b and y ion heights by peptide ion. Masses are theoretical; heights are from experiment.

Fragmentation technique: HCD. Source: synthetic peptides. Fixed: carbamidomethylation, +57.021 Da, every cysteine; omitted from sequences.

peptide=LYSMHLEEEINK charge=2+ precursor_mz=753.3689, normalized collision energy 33
147.113	33	y1
261.156	100	y2
277.155	39	b2
364.187	39	b3
373.189	2	b6^2
374.240	19	y3
502.231	1	b8^2
503.282	14	y4
506.259	40	y8^2
566.753	5	b9^2
571.779	12	y9^2
615.295	42	y10^2
632.286	34	b5
696.827	29	y11^2
745.370	27	b6
761.368	31	y6
874.452	50	y7
1003.455	19	b8
1011.511	38	y8
1132.498	53	b9
1142.551	9	y9
1229.583	28	y10
1245.582	14	b10
1359.625	6	b11
1392.646	3	y11

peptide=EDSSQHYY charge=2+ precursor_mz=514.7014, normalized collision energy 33
182.081	100	y1
245.077	18	b2
342.633	2	b6^2
345.145	26	y2
349.151	9	y5^2
392.667	5	y6^2
482.203	62	y3
610.262	16	y4
684.258	14	b6
697.294	39	y5
784.326	37	y6
899.353	11	y7

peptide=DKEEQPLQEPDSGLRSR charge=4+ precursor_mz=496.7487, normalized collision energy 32
175.119	12	y1
244.129	7	b2
262.151	2	y2
296.495	5	y8^3
315.640	9	b5^2
338.198	48	y6^2
364.167	8	b6^2
373.172	5	b3
395.712	5	y7^2
444.238	81	y8^2
452.241	11	y12^3
502.214	6	b4
508.760	32	y9^2
572.789	100	y10^2
629.331	16	y11^2
630.273	40	b5
675.390	5	y6
677.857	12	y12^2
727.326	7	b6
840.410	4	b7
887.469	5	y8

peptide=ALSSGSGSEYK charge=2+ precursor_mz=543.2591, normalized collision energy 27
147.113	2	y1
185.128	34	b2
272.160	7	b3
310.176	5	y2
451.199	5	y9^2
507.741	2	y10^2
526.251	1	y4
583.272	6	y5
670.304	7	y6
727.326	23	y7
814.358	24	y8
901.390	100	y9
1014.474	1	y10

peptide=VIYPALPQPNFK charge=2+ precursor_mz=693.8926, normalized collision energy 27
213.160	55	b2
294.181	1	y2
365.698	2	y6^2
376.223	15	b3
422.240	3	y7^2
473.276	2	b4
505.277	18	y4
506.285	81	y9^2
544.313	4	b5
587.816	96	y10^2
657.397	9	b6
730.388	80	y6
843.472	12	y7
914.509	12	y8
1011.562	100	y9
1174.625	23	y10

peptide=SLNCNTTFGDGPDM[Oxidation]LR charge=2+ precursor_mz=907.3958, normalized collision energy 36
175.119	25	y1
201.123	34	b2
288.203	17	y2
315.166	19	b3
435.238	24	y3
475.197	10	b4
647.318	12	y5
690.288	2	b6
704.340	100	y6
819.367	15	y7
876.388	64	y8
1023.456	39	y9
1124.504	24	y10
1225.552	10	y11
1339.595	10	y12

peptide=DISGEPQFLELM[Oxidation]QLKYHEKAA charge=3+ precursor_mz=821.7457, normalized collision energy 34
161.092	4	y2
229.118	100	b2
289.187	42	y3
316.150	25	b3
418.230	24	y4
502.214	14	b5
555.289	30	y5
617.816	4	y10^2
674.358	5	y11^2
718.352	25	y6
738.879	6	y12^2
795.421	8	y13^2
846.447	22	y7
868.956	20	y14^2
932.985	6	y15^2
959.531	10	y8
981.511	50	y16^2
1074.543	7	y18^2
1087.589	6	y9
1118.059	17	y19^2
1234.625	8	y10
1347.709	4	y11

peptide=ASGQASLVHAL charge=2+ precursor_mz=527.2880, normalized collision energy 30
132.102	6	y1
159.076	53	b2
203.139	8	y2
340.198	71	y3
344.156	28	b4
415.194	10	b5
419.743	8	y8^2
439.266	36	y4
448.253	4	y9^2
491.769	5	y10^2
552.350	22	y5
639.382	78	y6
710.420	100	y7
838.478	7	y8
895.500	34	y9
982.532	10	y10

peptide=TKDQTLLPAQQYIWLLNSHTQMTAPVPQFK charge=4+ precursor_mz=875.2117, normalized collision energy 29
147.113	8	y1
230.150	6	b2
294.181	12	y2
358.211	6	y6^2
473.235	6	b4
519.293	100	y4
574.283	6	b5
612.833	17	b11^2
687.367	27	b6
692.856	10	y12^2
694.364	17	b12^2
715.414	44	y6
736.372	6	y13^2
750.906	6	b13^2
786.451	12	y7
793.393	23	y14^2
800.451	73	b7
843.946	8	b14^2
849.935	35	y15^2
887.499	15	y8
900.132	17	y23^3
906.477	35	y16^2
937.827	6	y24^3
968.541	10	b9
999.517	77	y17^2
1018.539	6	y9
1056.059	29	y18^2
1096.600	12	b10
1137.591	23	y19^2
1146.598	6	y10
1201.620	6	y20^2
1224.658	10	b11
1247.645	6	y11
1265.649	6	y21^2
1387.722	4	b12
1471.736	6	y13

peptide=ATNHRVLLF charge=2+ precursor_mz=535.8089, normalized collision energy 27
166.086	30	y1
173.092	8	b2
279.170	23	y2
290.651	4	b5^2
340.185	25	b6^2
392.254	2	y3
392.745	5	y6^2
396.727	89	b7^2
424.194	2	b4
449.767	20	y7^2
453.269	100	b8^2
500.290	16	y8^2
580.295	9	b5
647.424	13	y5
679.363	11	b6
784.483	17	y6
792.448	30	b7
898.526	18	y7
905.532	14	b8

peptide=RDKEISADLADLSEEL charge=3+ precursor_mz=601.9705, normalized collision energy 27
132.102	41	y1
261.145	12	y2
272.135	2	b2
390.187	2	y3
400.230	1	b3
458.230	7	b8^2
477.219	2	y4
514.772	10	b9^2
529.273	3	b4
550.291	10	b10^2
590.303	3	y5
607.804	100	b11^2
664.346	24	b12^2
707.862	17	b13^2
729.389	3	b6
772.384	27	b14^2
800.426	2	b7
836.905	22	b15^2
915.453	6	b8
1028.537	3	b9
1099.574	4	b10
1214.601	6	b11
1327.685	2	b12

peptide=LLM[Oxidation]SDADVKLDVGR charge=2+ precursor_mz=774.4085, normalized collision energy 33
175.119	55	y1
227.175	41	b2
232.140	26	y2
331.209	100	y3
446.236	27	y4
486.777	13	y9^2
559.320	35	y5
661.324	55	y12^2
687.415	46	y6
717.867	22	y13^2
762.334	15	b7
786.483	64	y7
901.510	55	y8
972.547	51	y9
1087.574	29	y10
1174.606	82	y11
1321.642	15	y12